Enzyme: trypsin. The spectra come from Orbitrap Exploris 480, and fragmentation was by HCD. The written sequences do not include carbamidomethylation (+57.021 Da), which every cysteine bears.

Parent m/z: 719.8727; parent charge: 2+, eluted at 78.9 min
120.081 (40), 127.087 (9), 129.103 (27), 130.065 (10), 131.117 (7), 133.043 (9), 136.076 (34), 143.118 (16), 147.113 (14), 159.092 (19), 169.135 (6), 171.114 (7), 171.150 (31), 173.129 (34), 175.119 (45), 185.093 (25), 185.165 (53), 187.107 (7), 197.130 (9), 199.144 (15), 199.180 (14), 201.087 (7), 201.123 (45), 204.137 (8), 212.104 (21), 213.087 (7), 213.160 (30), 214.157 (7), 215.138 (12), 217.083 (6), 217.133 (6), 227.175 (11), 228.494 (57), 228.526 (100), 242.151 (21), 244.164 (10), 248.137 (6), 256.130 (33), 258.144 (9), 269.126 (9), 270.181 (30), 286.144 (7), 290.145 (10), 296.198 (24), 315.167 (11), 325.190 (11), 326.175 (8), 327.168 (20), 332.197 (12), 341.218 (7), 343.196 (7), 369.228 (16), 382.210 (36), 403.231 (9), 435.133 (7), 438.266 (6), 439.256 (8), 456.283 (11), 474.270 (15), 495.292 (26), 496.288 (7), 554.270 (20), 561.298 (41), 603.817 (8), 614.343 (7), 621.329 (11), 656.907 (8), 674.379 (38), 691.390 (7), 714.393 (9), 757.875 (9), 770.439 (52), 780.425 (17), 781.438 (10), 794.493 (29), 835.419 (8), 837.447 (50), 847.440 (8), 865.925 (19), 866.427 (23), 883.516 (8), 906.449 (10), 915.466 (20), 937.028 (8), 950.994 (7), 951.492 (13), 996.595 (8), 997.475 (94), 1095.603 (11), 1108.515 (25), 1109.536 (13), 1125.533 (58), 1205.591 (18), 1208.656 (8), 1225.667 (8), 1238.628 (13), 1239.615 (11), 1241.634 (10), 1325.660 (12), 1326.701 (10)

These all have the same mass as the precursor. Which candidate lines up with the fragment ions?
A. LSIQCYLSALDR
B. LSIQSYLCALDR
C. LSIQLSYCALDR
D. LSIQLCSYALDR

A = LSIQCYLSALDR.

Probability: 99%
Fragment assignments:
175.119  y1 +R
290.145  y2 +D
403.231  y3 +L
474.270  y4 +A
561.298  y5 +S
674.379  y6 +L
837.447  y7 +Y
997.475  y8 +C
1125.533  y9 +Q
1238.628  y10 +I
1325.660  y11 +S
201.123  b2 +LS
1108.515  y9-17
554.270  y9-18^2+
296.198  b3-18
173.129  a2
133.043  imm. C(cam)
136.076  imm. Y